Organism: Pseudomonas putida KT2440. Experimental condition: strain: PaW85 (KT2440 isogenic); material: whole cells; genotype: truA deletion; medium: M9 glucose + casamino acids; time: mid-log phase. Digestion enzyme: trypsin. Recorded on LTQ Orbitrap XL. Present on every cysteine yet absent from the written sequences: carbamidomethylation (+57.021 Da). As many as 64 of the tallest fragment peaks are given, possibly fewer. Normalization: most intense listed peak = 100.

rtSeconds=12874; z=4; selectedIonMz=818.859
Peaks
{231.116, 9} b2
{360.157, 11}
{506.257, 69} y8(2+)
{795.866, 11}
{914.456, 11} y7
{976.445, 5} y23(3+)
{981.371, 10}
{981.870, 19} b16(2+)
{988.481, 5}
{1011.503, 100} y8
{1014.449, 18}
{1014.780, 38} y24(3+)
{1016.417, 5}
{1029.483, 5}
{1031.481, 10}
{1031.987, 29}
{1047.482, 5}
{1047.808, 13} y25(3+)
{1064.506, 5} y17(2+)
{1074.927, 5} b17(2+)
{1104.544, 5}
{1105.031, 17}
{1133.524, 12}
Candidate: MVDDMN(deam)WDHASVRECDWLPGCFYLVR, 0.30 / MVDDMNWDHASVRECDWLPGCFYLVR picked at isotope +1, 0.05 / something else, 0.65
Measured neutral mass: 3271.407 Da